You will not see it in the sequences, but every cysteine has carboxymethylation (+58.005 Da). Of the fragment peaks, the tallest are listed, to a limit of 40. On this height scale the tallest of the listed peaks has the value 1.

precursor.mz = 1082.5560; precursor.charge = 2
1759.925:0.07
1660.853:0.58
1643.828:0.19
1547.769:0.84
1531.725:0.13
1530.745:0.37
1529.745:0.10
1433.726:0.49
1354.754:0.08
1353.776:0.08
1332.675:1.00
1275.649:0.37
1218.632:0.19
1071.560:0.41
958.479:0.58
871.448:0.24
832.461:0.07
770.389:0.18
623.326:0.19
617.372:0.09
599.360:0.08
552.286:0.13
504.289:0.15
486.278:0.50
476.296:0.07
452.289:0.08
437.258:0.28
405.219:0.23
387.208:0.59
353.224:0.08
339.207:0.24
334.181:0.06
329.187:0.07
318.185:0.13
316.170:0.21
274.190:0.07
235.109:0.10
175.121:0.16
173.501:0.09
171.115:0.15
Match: AVFSVLNTGGFLSTFADYVR 99%
Bond coverage: 18 of 19
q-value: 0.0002
Stretches of unproven order: A1-V2
Annotated peaks: 171.115 is b2; 175.121 is y1; 235.109 is internal FS; 274.190 is y2; 316.170 is internal VFS-H2O; 318.185 is b3; 329.187 is internal LNT; 334.181 is internal VFS; 387.208 is b4-H2O; 405.219 is b4; 437.258 is y3; 476.296 is a5; 486.278 is b5-H2O; 504.289 is b5; 552.286 is y4; 599.360 is b6-H2O; 617.372 is b6; 623.326 is y5; 770.389 is y6; 832.461 is b8; 871.448 is y7; 958.479 is y8; 1071.560 is y9; 1218.632 is y10; 1275.649 is y11; 1332.675 is y12; 1433.726 is y13; 1529.745 is y14-H2O; 1530.745 is y14-NH3; 1547.769 is y14; 1643.828 is y15-NH3; 1660.853 is y15; 1759.925 is y16

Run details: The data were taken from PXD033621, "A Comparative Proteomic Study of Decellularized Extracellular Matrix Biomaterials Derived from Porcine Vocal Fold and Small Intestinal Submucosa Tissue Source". The analysed material came from Sus scrofa. Sample conditions: material: small intestinal submucosa; treatment: decellularized (commercial). Protein digestion was performed with trypsin. The experiment used Orbitrap Fusion as its mass spectrometer.